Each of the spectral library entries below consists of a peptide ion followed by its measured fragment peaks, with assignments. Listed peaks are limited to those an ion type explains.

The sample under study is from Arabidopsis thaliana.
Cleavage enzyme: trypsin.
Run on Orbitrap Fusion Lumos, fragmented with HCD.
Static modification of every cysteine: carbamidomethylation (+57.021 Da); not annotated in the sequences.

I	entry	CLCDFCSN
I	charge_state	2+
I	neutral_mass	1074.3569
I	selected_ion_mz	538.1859
mz|RA [%]|Ion
120.080|62|immonium F
133.043|47|a1
133.060|100|y1
202.082|11|y2-H2O
203.066|44|y2-NH3
220.092|64|y2
246.126|39|a2
248.070|10|int CS
274.121|33|b2
276.065|18|int CD
380.122|10|y3
389.149|9|int LCD
395.138|7|int FCS
423.132|29|int CDF
434.152|25|b3
549.179|66|b4
583.164|11|int CDFC
668.253|16|a5
696.249|16|b5
Conf.: 99%

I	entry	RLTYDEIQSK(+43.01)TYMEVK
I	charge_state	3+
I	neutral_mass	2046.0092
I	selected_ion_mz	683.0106
mz|RA [%]|Ion
197.127|3|int LT-H2O
201.122|3|int EV-CO
215.138|4|int LT
229.118|3|int EV
237.123|3|int TY-CO
242.149|3|int IQ
243.133|4|int EI
245.076|4|int DE
246.180|10|y2
261.089|3|int ME
265.117|5|int TY
357.213|5|y3-H2O
360.158|3|int MEV
371.238|4|b3
375.223|5|y3
424.154|3|int YME
506.262|10|y4
525.201|3|int TYME
534.301|5|b4
569.779|2|y9-H2O^2+
649.331|33|b5
669.330|18|y5
750.379|10|a6
770.375|27|y6
778.373|100|b6
863.461|9|a7
891.457|30|b7
924.446|4|y7-NH3
941.477|3|y7
991.516|5|a8
1011.480|13|y8-NH3
1019.516|13|b8
1028.510|9|y8
1088.545|3|b9-H2O
1089.531|3|b9-NH3
1106.549|9|b9
1139.547|8|y9-NH3
Conf.: 90%